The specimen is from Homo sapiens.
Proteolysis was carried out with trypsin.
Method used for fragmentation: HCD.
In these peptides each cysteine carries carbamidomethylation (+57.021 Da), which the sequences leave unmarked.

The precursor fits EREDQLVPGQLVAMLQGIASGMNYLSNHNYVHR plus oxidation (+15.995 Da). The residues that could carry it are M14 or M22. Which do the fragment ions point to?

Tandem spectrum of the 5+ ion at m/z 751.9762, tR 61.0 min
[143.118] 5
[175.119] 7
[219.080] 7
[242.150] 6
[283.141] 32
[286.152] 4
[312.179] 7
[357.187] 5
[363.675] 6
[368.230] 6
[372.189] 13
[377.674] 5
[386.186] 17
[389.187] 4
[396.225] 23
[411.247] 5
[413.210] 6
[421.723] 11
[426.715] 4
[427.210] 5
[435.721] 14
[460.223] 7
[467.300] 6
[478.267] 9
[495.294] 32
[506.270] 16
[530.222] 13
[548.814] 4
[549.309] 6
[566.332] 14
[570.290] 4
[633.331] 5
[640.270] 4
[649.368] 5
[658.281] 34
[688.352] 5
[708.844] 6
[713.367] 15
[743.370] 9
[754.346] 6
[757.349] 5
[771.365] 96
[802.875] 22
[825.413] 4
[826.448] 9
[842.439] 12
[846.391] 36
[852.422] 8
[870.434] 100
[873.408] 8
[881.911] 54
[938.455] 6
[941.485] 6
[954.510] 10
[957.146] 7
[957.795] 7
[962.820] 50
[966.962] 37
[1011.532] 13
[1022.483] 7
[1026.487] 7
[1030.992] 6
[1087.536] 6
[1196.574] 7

ion(s): y14^2 at 846.391, y15^2 at 881.911 and y17^2 at 966.962 | fits: M14 | does not fit: M22. M14 bears the modification, and the peptide is EREDQLVPGQLVAM(ox)LQGIASGMNYLSNHNYVHR.

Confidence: 99%
Annotated peaks:
m/z 175.119: y1
m/z 219.080: int AM(ox)
m/z 242.150: int QL
m/z 283.141: int PGQ
m/z 286.152: b2
m/z 312.179: y2
m/z 377.674: b6-NH3^2
m/z 386.186: b6^2
m/z 389.187: int M(ox)LQ
m/z 396.225: int PGQL
m/z 411.247: y3
m/z 413.210: y6^2
m/z 426.715: b7-H2O^2
m/z 427.210: b7-NH3^2
m/z 435.721: b7^2
m/z 460.223: int AM(ox)LQ
m/z 495.294: int PGQLV
m/z 530.222: b4
m/z 566.332: int PGQLVA
m/z 570.290: y9^2
m/z 633.331: b11^2
m/z 640.270: b5-H2O
m/z 658.281: b5
m/z 688.352: y5
m/z 708.844: y11^2
m/z 743.370: a6
m/z 771.365: b6
m/z 802.875: y13^2
m/z 825.413: y6
m/z 842.439: a7
m/z 846.391: y14^2
m/z 852.422: b7-H2O
m/z 870.434: b7
m/z 881.911: y15^2
m/z 938.455: y16^2
m/z 962.820: y26^3
m/z 966.962: y17^2
m/z 1022.483: y18-NH3^2
m/z 1026.487: y8
m/z 1030.992: y18^2
m/z 1087.536: y19^2
m/z 1196.574: y21^2